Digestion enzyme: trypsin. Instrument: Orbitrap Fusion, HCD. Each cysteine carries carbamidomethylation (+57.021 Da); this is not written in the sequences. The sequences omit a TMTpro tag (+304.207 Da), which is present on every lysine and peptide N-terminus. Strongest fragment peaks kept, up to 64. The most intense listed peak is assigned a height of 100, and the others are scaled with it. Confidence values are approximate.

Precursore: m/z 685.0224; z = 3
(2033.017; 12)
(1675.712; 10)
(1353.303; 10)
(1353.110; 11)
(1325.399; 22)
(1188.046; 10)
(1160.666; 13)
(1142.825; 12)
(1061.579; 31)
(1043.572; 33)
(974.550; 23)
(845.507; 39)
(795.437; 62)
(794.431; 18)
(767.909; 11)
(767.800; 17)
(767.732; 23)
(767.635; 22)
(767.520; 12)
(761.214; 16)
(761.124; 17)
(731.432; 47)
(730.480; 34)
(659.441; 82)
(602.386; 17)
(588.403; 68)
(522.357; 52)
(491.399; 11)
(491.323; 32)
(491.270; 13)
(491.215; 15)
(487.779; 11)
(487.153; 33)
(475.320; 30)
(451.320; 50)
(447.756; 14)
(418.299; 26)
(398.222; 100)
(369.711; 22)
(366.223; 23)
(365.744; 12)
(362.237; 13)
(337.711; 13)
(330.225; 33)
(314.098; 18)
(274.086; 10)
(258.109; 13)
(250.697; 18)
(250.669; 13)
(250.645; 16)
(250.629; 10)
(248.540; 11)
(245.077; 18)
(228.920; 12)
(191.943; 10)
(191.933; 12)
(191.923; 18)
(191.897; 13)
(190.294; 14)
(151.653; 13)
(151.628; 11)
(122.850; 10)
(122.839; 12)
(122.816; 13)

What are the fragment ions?
DE internal 245.077; AAD internal 258.109; b(1) 362.237; y(4)-H3PO4++ 369.711; y(5)-H3PO4++ 398.222; y(6)-H3PO4++ 447.756; y(1) 451.320; b(2) 475.320; y(7)-H3PO4++ 491.270; y(2) 522.357; b(3) 588.403; b(4) 659.441; b(5) 730.480; y(5)-H3PO4 795.437; b(6) 845.507; b(7) 974.550; b(8)-H2O 1043.572; b(8) 1061.579

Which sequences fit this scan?
1. GILAADESVGS[Phospho]M[Oxidation]AK [99%]

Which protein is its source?
Fructose-bisphosphate aldolase C (Aldoc, P05063), residues 29 to 42.

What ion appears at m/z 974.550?
The identity of the m/z 974.550 peak is b(7): the first 7 residues (GILAADE), charge 1+.

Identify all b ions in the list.
b1, b2, b3, b4, b5, b6, b7 and b8.